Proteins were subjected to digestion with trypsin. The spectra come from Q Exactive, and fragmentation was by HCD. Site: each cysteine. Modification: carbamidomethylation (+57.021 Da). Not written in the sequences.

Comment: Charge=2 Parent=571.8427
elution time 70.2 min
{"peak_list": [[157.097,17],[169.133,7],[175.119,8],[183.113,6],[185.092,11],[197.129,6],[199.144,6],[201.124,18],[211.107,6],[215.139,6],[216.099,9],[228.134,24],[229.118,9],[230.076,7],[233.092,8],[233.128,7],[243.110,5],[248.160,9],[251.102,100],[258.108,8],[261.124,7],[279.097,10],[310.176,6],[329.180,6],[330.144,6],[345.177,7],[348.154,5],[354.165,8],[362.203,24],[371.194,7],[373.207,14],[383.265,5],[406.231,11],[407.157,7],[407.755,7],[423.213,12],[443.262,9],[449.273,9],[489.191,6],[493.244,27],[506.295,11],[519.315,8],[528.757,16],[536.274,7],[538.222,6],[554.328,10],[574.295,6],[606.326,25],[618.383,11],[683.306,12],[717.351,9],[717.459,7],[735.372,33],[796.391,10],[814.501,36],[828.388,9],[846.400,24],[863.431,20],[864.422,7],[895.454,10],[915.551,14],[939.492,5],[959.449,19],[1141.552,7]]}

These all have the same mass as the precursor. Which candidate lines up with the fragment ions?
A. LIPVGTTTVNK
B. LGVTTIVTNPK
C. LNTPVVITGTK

C
b and y ions matched: 0 for A, 0 for B and 10 for C.

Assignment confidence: confident
Peaks accounted for: 211.107 -> b2-NH3 | 228.134 -> b2 | 248.160 -> y2 | 329.180 -> b3 | 406.231 -> y4 | 407.755 -> y8++ | 449.273 -> y9-H2O++ | 506.295 -> y10-H2O++ | 519.315 -> y5 | 618.383 -> y6 | 717.459 -> y7 | 814.501 -> y8 | 915.551 -> y9
Probable co-eluting peptide: DYQELMNTK (2+), giving 279.097 -> b2 | 362.203 -> y3 | 407.157 -> b3 | 493.244 -> y4 | 606.326 -> y5 | 735.372 -> y6 | 863.431 -> y7